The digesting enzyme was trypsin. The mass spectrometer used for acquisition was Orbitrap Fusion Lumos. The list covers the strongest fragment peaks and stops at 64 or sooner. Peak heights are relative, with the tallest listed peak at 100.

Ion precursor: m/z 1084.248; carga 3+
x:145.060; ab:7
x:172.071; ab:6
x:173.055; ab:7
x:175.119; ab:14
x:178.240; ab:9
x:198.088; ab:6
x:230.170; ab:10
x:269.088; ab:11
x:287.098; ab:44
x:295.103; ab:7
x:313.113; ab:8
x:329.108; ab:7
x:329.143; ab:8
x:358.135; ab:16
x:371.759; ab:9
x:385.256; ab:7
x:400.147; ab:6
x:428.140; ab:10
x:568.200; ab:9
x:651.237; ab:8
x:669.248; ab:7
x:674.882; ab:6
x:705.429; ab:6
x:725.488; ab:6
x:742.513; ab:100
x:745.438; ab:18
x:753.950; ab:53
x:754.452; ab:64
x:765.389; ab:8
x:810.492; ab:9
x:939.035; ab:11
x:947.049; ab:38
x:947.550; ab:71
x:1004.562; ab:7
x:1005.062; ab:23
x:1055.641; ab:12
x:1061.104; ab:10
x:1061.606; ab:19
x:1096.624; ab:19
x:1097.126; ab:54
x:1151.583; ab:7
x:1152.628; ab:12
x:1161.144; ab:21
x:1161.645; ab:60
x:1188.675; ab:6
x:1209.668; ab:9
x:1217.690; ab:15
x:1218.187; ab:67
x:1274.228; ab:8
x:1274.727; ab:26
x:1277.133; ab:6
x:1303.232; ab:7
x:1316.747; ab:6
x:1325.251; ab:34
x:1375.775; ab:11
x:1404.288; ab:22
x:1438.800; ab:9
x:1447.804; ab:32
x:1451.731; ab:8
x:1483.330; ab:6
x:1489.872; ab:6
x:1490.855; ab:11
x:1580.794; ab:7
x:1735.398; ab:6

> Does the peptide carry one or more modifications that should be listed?
Yes, list carbamidomethylation on C15 and a TMT 6/10/11-plex tag on K25.

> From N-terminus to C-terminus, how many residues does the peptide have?
A total of 28 residues.

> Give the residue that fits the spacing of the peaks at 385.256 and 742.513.
The spacing of 357.257 matches lysine (K) with a TMT 6/10/11-plex tag, whose residue mass is 357.258.

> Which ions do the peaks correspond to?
{"y(1)": 175.119, "y(3)": 385.256, "y(4)": 742.513, "y(4) 2+": 371.759, "y(7)": 1055.641, "y(10) 2+": 705.429, "y(11) 2+": 753.950, "y(12) 2+": 810.492, "y(14) 2+": 947.049, "y(15) 2+": 1004.562, "y(16) 2+": 1061.104, "y(17) 2+": 1096.624, "y(18) 2+": 1161.144, "y(19) 2+": 1217.690, "y(20) 2+": 1274.228, "b(2)": 173.055, "b(3)": 287.098, "b(4)": 358.135, "y(4)-NH3": 725.488, "y(11)-NH3": 1489.872, "y(11)-NH3 2+": 745.438, "y(18)-NH3 2+": 1152.628, "y(24)-NH3 2+": 1438.800, "b(3)-H2O": 269.088, "b(5)-NH3": 428.140, "a(2)": 145.060, "GN internal": 172.071, "whole tag": 230.170, "y(11) 2+ M+1": 754.452, "y(14) 2+ M+1": 947.550, "y(16) 2+ M+1": 1061.606}

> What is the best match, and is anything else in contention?
DGNASGTTLLEALDC[+57.0215]ILPPTRPTDK[+229.1629]PLR (99%)

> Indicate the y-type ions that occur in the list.
y1, y3, y4, y7, y10, y11, y12, y14, y15, y16, y17, y18, y19 and y20.

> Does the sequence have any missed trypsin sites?
Missed cleavages: none.